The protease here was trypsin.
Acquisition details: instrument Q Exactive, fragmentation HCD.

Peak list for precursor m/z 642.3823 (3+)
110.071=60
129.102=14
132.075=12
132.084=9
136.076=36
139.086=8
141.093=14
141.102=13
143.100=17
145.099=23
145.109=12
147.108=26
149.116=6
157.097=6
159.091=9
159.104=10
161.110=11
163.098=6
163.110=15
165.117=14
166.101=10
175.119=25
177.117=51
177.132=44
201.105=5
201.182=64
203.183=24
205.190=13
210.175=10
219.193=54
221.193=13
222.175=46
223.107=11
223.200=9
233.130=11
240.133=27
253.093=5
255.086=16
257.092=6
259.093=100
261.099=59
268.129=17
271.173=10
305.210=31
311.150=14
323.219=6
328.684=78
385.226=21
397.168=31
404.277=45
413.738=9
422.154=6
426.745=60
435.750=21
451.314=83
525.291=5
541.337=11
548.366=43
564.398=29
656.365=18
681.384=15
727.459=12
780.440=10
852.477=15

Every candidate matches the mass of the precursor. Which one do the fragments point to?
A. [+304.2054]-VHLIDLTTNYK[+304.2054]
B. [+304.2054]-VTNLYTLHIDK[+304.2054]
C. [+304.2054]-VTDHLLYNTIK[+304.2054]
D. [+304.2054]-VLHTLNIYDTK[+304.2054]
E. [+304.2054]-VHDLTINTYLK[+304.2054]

E, namely [+304.2054]-VHDLTINTYLK[+304.2054].

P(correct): 99%
Identified fragments:
- 110.071: immonium H
- 136.076: immonium Y
- 271.173: b2++
- 305.210: tag ion
- 328.684: b3++
- 385.226: b4++
- 404.277: b1
- 426.745: b5-H2O++
- 435.750: b5++
- 451.314: y1
- 541.337: b2
- 564.398: y2
- 656.365: b3
- 727.459: y3
- 852.477: b5-H2O